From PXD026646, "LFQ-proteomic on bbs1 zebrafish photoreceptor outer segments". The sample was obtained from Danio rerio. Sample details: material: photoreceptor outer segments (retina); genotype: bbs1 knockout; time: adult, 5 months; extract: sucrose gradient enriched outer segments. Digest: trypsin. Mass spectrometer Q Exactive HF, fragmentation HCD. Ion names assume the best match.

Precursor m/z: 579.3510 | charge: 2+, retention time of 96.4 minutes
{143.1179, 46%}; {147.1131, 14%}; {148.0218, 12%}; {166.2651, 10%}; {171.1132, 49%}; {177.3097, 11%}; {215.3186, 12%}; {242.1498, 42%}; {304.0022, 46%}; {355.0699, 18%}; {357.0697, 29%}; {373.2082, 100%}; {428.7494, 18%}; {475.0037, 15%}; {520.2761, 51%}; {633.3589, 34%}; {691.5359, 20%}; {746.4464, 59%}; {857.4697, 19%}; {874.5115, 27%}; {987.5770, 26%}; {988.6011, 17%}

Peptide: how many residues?
Residue count: 10.

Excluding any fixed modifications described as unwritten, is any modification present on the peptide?
No, nothing to report.

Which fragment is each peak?
147.1131 = y1, 373.2082 = y3, 520.2761 = y4, 633.3589 = y5, 746.4464 = y6, 874.5115 = y7, 171.1132 = b2, 857.4697 = y7-17, 428.7494 = y7-18^2, 143.1179 = a2, 242.1498 = LQ internal

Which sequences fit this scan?
AVLQLLFPEK
Est. probability: 99%